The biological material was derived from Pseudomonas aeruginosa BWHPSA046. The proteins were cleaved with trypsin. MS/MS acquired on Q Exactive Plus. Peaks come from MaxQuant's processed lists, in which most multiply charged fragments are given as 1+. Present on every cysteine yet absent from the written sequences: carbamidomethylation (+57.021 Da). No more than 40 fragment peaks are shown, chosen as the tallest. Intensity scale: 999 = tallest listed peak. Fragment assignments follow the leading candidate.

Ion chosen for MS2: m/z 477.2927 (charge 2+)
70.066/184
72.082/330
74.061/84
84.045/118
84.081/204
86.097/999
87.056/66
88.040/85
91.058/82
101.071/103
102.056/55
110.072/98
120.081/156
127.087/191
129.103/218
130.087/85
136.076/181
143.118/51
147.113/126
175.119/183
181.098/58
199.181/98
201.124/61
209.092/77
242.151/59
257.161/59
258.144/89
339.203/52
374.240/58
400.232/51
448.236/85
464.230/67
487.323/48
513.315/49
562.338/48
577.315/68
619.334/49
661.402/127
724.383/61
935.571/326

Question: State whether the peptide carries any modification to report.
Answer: The answer is no.

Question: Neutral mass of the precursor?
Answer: 952.571 Da [(m/z − 1.00728) × 2].

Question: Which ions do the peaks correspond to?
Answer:
y_1 +K	147.113
y_3 +VQ	374.240
y_4 +L	487.323
b_3 +QPL	339.203
y_1-18	129.103
y_1-17	130.087
y_2-18	257.161
y_2-17	258.144
b_2-17	209.092
b_5-18	562.338
b_6-18	661.402
a_1	101.071
internal-LQ	242.151
immonium P	70.066
immonium V	72.082
immonium Q-17	84.045
immonium K-17	84.081
immonium L/I	86.097

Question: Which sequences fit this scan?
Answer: QPLQLVQK
Match probability: 98%

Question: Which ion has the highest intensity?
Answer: The identity of the m/z 86.097 peak is immonium L/I: the immonium ion of leucine or isoleucine.

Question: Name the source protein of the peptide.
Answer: Homogentisate 1,2-dioxygenase (hmgA, Q9X4G0), residues 236 to 243.